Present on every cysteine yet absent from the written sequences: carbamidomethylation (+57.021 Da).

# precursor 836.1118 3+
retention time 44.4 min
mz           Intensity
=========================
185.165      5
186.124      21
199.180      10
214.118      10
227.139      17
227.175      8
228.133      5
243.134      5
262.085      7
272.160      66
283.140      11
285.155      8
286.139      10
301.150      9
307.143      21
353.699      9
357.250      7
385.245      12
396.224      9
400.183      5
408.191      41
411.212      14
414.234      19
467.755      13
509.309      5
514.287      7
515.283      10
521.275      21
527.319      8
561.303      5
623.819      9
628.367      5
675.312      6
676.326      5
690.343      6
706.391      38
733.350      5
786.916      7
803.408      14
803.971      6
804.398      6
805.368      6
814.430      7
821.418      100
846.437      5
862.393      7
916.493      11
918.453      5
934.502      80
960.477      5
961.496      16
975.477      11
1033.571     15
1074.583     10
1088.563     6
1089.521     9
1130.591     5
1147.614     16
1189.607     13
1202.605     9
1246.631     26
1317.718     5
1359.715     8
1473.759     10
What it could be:
1. SALLEDKGFLDGLNVIN[+0.9840]GKITCK | very strong, 99%
Mods: deamidation on N17 | Calculated monoisotopic mass: 2505.3149 Da | Precursor error: -0.5 ppm | Intensity explained: 81% | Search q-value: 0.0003 | Protein: Alanine dehydrogenase (aladh, B6ENN0) | Residues: 331-353 | Observed mass: 2505.314 Da
Annotated peaks:
307.143,y(2)
408.191,y(3)
521.275,y(4)
706.391,y(6)
353.699,y(6)^2+
821.418,y(7)
411.212,y(7)^2+
934.502,y(8)
467.755,y(8)^2+
1033.571,y(9)
1147.614,y(10)
1317.718,y(12)
272.160,b(3)
385.245,b(4)
514.287,b(5)
814.430,b(8)
961.496,b(9)
1074.583,b(10)
1189.607,b(11)
1246.631,b(12)
623.819,b(12)^2+
1359.715,b(13)
1473.759,b(14)
786.916,b(15)^2+
803.408,y(7)-H2O
804.398,y(7)-NH3
916.493,y(8)-H2O
1130.591,y(10)-NH3
357.250,a(4)
186.124,int(KG)
199.180,int(LL-CO)
214.118,int(NV)
227.175,int(LL)
228.133,int(LN)
243.134,int(LE)
262.085,int(TC)
285.155,int(GLN)
286.139,int(LDG)
301.150,int(DKG)
400.183,int(DGLN)
414.234,int(IN[+0.9840]GK)

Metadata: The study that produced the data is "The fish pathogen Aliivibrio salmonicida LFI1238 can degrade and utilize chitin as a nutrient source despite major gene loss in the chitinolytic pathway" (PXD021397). This sample is of Aliivibrio salmonicida LFI1238 origin. Recorded for this sample: strain: LFI1238; medium: minimal medium with 1% beta-chitin as sole carbon source; time: mid-exponential phase. Proteolysis was carried out with trypsin. Acquisition: HCD on Q Exactive.